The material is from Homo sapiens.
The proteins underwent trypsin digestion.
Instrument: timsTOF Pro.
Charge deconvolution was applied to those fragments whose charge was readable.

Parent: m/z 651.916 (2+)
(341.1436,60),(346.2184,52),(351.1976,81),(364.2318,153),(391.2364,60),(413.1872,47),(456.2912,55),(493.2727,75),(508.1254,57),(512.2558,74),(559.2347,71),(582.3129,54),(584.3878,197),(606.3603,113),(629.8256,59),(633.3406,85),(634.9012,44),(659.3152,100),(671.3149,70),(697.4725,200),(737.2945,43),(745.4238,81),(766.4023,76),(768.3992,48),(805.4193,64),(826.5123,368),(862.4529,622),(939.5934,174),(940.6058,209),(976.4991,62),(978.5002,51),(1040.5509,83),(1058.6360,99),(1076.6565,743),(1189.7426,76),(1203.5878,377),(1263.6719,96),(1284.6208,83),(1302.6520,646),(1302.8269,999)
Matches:
- LIHLEIKPAIR (prob. 99%)
PTMs: none; Elemental formula: C61H107N17O14; Bonds covered: 7 of 10; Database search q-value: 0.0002; Order not fixed by the main ion series: P8-R11
Assignments: 1302.8269 [prec]; 1076.6565 [y9]; 826.5123 [y7]; 697.4725 [y6]; 584.3878 [y5]; 939.5934 [y8]; 364.2318 [b3]; 606.3603 [b5]; 1058.6360 [y9-H2O]; 1189.7426 [y10]; 493.2727 [int IHLE]; 456.2912 [y4]; 346.2184 [b3-H2O]